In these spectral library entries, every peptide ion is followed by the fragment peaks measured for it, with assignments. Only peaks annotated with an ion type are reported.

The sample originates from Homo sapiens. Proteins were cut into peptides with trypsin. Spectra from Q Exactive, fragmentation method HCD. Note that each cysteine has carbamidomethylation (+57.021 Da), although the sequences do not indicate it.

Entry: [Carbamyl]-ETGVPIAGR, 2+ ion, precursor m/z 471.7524
145.061	5	a1
158.092	10	y1-NH3
173.056	14	b1
175.119	47	y1
256.092	11	b2-H2O
257.160	22	y5²⁺
303.178	9	y3
313.114	40	b3-H2O
331.125	10	b3
513.314	100	y5
669.404	9	y7
770.452	12	y8
Match probability: 0.85

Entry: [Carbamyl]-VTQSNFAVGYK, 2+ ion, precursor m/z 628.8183
120.081	20	immonium F
129.102	35	y1-H2O
130.086	18	y1-NH3
136.076	32	immonium Y
143.081	65	b1
147.113	46	y1
226.118	16	b2-H2O
244.129	12	b2
310.176	17	y2
367.197	76	y3
420.187	11	SNFA internal
466.266	40	y4
498.251	23	y9-H2O²⁺
537.303	29	y5
548.774	9	y10-H2O²⁺
684.370	26	y6
720.325	10	b6
798.413	28	y7
885.445	100	y8
996.478	23	y9-NH3
1013.504	18	y9
1114.551	30	y10
Match probability: 0.90

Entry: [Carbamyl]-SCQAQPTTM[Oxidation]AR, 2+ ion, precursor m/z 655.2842
131.045	5	b1
133.043	11	immonium C(cam)
172.108	2	QA-CO internal
175.119	6	y1
200.103	3	QA internal
246.156	2	y2
273.065	14	b2-H2O
289.096	27	CQ internal
291.076	6	b2
328.161	5	QAQ internal
360.134	8	CQA internal
401.698	2	y7-H2O²⁺
402.107	3	b3-NH3
419.134	15	b3
473.144	2	b4-NH3
488.191	3	CQAQ internal
490.171	23	b4
595.290	2	y5
628.341	70	y6-CH4SO
675.315	2	y6-NH3
692.339	100	y6
756.399	14	y7-CH4SO
803.371	2	y7-NH3
820.398	21	y7
827.437	17	y8-CH4SO
874.407	2	y8-NH3
891.434	20	y8
955.491	3	y9-CH4SO
1002.468	2	y9-NH3
1019.488	2	y9
Match probability: 0.90

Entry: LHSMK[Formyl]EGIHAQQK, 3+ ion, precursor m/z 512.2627
129.102	100	y1-H2O
130.086	27	y1-NH3
147.113	31	y1
200.103	12	AQ internal
209.103	9	HA internal
223.155	30	a2
225.098	11	HS internal
251.150	87	b2
257.161	12	y2-H2O
258.145	13	y2-NH3
275.171	10	y2
306.167	25	y5²⁺
337.162	5	HAQ internal
338.182	5	b3
375.170	15	SMK[Formyl] internal
386.204	9	y3-NH3
469.225	5	b4
474.268	27	y4
474.569	50	y12³⁺
506.262	5	prec-H2O³⁺
506.596	9	prec-H2O³⁺ M+1
531.264	4	b9²⁺
533.785	17	y9²⁺
599.306	13	y10²⁺
611.326	30	y5
625.310	5	b5
642.821	48	y11²⁺
711.351	4	y12²⁺
781.431	22	y7
811.377	22	b7
910.468	10	y8
1066.559	13	y9
Match probability: 0.90

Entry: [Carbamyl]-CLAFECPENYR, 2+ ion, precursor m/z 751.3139
120.081	11	immonium F
133.043	15	immonium C(cam)
136.076	8	immonium Y
175.119	16	y1
176.049	23	a1
191.117	4	AF-CO internal
204.044	79	b1
219.112	3	AF internal
227.102	3	PE internal
277.118	6	FE internal
317.128	100	b2
338.182	6	y2
341.145	3	PEN internal
388.164	48	b3
437.149	3	FEC internal
452.225	9	y3
461.239	3	LAFE internal
535.233	3	b4
661.295	6	y5-NH3
678.320	41	y5
821.327	3	y6-NH3
838.350	49	y6
949.382	3	y7-H2O
967.393	44	y7
1114.461	58	y8
1185.499	34	y9
1298.581	19	y10
Match probability: 0.90